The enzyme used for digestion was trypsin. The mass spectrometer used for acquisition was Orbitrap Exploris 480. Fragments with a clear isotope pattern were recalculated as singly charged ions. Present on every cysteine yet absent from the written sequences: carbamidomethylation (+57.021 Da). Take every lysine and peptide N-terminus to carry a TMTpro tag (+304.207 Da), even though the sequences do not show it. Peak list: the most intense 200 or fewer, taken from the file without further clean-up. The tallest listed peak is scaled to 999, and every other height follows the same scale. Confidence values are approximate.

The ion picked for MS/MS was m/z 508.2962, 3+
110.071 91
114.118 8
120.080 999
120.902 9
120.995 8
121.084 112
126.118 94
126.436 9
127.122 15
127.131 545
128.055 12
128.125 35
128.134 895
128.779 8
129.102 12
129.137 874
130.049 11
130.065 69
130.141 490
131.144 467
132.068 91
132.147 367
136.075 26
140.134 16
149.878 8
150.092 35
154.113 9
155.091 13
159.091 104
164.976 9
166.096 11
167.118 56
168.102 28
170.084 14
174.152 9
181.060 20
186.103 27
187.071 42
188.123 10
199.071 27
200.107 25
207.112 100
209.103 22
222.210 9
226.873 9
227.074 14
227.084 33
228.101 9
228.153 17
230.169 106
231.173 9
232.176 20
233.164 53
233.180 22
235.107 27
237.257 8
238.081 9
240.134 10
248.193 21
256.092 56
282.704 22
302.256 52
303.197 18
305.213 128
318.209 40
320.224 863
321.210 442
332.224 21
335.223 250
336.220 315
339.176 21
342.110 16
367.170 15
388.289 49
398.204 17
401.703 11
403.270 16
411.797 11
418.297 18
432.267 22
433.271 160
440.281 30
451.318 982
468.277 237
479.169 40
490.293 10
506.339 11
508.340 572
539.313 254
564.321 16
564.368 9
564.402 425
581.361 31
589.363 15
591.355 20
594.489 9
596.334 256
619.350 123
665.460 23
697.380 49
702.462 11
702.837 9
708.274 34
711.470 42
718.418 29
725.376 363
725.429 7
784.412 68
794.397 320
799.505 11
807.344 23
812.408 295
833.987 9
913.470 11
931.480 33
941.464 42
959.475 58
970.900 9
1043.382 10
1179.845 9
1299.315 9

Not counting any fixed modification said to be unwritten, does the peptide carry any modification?
No, nothing to report.

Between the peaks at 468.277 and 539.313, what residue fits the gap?
The step is 71.036; alanine (A) has residue mass 71.037 and matches it.

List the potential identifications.
YAGESFIK - 0.99

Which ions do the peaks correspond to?
120.080 is F immonium, 121.084 is F immonium isotope, 126.118 is reporter, 127.122 is reporter, 127.131 is reporter, 128.125 is reporter, 128.134 is reporter, 129.137 is reporter, 130.141 is reporter, 131.144 is reporter, 132.147 is reporter, 136.075 is Y immonium, 187.071 is GE internal, 207.112 is SF-CO internal, 235.107 is SF internal, 282.704 is y2²⁺, 305.213 is whole tag, 440.281 is a1, 451.318 is y1, 468.277 is b1, 539.313 is b2, 564.402 is y2, 596.334 is b3, 697.380 is a4, 711.470 is y3, 725.376 is b4, 784.412 is a5, 794.397 is b5-H2O, 812.408 is b5, 931.480 is a6, 941.464 is b6-H2O, 959.475 is b6

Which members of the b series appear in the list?
b1, b2, b3, b4, b5 and b6.

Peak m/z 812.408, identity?
m/z 812.408 is b5: the first 5 residues (YAGES), charge 1+.